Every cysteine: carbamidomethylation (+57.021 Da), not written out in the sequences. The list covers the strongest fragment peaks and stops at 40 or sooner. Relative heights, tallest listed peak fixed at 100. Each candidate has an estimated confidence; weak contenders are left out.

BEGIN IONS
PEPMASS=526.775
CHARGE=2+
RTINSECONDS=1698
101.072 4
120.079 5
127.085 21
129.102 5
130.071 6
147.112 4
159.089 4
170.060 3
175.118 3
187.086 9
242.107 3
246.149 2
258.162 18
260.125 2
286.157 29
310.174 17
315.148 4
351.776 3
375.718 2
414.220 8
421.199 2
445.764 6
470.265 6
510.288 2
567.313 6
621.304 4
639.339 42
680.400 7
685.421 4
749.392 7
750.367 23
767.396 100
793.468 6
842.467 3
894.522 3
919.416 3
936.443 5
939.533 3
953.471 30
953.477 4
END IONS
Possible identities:
- VWQLSEYK [confident]
Elemental formula: C50H73N11O14
Calculated monoisotopic mass: 1051.5338 Da
Matched intensity: 72%
Measured neutral mass: 1051.535 Da
Stretches of unproven order: L4-E6
Peaks accounted for: 147.112: y1 | 310.174: y2 | 639.339: y5 | 767.396: y6 | 953.471: y7 | 286.157: b2 | 414.220: b3 | 129.102: y1-H2O | 749.392: y6-H2O | 750.367: y6-NH3 | 936.443: y7-NH3 | 258.162: a2 | 315.148: int. WQ | 101.072: imm Q | 159.089: imm W

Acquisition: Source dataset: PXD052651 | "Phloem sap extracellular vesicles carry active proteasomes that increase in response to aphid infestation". The sample derives from Cucumis melo var. momordica. Sample conditions: material: phloem sap extracellular vesicles. Cleaved with trypsin. Analysis was carried out on TripleTOF 5600.